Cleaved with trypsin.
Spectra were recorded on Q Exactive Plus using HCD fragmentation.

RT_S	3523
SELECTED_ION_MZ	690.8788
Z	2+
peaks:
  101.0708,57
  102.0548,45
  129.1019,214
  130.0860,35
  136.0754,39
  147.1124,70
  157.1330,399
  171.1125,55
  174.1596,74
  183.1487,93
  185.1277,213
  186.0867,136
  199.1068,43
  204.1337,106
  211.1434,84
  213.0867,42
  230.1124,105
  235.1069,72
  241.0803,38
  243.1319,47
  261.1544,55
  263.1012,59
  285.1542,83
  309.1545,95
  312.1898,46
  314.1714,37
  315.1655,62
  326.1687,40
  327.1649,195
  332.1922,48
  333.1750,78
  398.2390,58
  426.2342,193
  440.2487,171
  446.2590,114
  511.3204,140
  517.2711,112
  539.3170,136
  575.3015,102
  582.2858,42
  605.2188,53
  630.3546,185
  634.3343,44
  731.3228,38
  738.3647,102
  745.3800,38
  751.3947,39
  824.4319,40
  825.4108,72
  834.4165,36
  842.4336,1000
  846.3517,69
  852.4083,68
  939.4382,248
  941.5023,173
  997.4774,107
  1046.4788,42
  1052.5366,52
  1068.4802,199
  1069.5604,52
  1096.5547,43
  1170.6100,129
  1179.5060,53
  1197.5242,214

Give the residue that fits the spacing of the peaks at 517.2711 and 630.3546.
Gap of 113.0835 observed, consistent with residue mass 113.0841 for leucine or isoleucine (L/I).

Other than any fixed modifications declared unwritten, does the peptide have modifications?
No.

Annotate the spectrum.
- 147.1124: y1
- 261.1544: y2
- 332.1922: y3
- 517.2711: y5
- 630.3546: y6
- 745.3800: y7
- 842.4336: y8
- 941.5023: y9
- 1069.5604: y10
- 1170.6100: y11
- 634.3343: y12^2+
- 211.1434: b2
- 312.1898: b3
- 440.2487: b4
- 539.3170: b5
- 751.3947: b7
- 129.1019: y1-H2O
- 130.0860: y1-NH3
- 315.1655: y3-NH3
- 825.4108: y8-NH3
- 1052.5366: y10-NH3
- 183.1487: a2
- 511.3204: a5
- 309.1545: int(PTQ-H2O)
- 326.1687: int(PDI)
- 327.1649: int(PTQ)
- 426.2342: int(PTQV)
- 582.2858: int(PDIGQA)
- 101.0708: imm Q

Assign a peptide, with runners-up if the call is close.
1. LPTQVPDIGQANK 99%

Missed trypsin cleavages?
None present.

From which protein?
Acyl protein synthase/acyl-CoA reductase RfbN (VC_0251, Q9KV99), residues 694 to 706.